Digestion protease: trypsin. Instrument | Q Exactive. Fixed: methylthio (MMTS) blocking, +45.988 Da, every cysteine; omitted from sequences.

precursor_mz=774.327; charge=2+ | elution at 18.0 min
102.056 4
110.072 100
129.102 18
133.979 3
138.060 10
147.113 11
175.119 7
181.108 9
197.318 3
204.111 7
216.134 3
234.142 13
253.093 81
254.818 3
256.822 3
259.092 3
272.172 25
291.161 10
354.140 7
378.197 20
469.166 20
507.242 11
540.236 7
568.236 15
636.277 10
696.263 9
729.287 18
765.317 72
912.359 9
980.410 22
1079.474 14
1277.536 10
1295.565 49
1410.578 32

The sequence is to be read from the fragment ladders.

Since the precursor at m/z 774.327 has charge 2+, its neutral mass is 1546.639 Da.

y series, read from the C-terminus, beginning at water plus a proton (19.018):
y1 147.113: +128.095 = K
y2 234.142: +87.029 = S
y3 291.161: +57.019 = G
y4 378.197: +87.036 = S
y5 507.242: +129.045 = E
y6 636.277: +129.035 = E
y7 765.317: +129.040 = E
y9 980.410: +215.093 = tentatively N + T, or Q + S, order unknown
y10 1079.474: +99.064 = V
y12 1295.565: +216.091 = tentatively D + T, or E + S, order unknown
y13 1410.578: +115.013 = D
Step from the final y ion to the whole peptide (MH+): 137.07 = H

b ladder (N-terminus first), start = proton (1.007):
b2 253.093: +252.086 = tentatively D + H, order unknown
b3 354.140: +101.047 = T
b4 469.166: +115.026 = D
b5 568.236: +99.070 = V
b? 912.359: +344.123 = a gap that this step does not resolve

The steps fix HDTDV(215.093 Da)EEESGSK, where a mass stands for residues that they leave open.

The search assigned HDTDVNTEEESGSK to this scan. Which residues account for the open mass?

The gap of 215.093 is NT, calculated 215.091.
The whole peptide comes to 1546.638 Da, against 1546.639 measured.

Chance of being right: 99%
Peak labels: 102.056 = imm(E); 110.072 = imm(H); 129.102 = y1-H2O; 147.113 = y1; 216.134 = y2-H2O; 234.142 = y2; 253.093 = b2; 259.092 = EE internal; 291.161 = y3; 354.140 = b3; 378.197 = y4; 469.166 = b4; 507.242 = y5; 540.236 = y10++; 568.236 = b5; 636.277 = y6; 765.317 = y7; 912.359 = b8; 980.410 = y9; 1079.474 = y10; 1277.536 = y12-H2O; 1295.565 = y12; 1410.578 = y13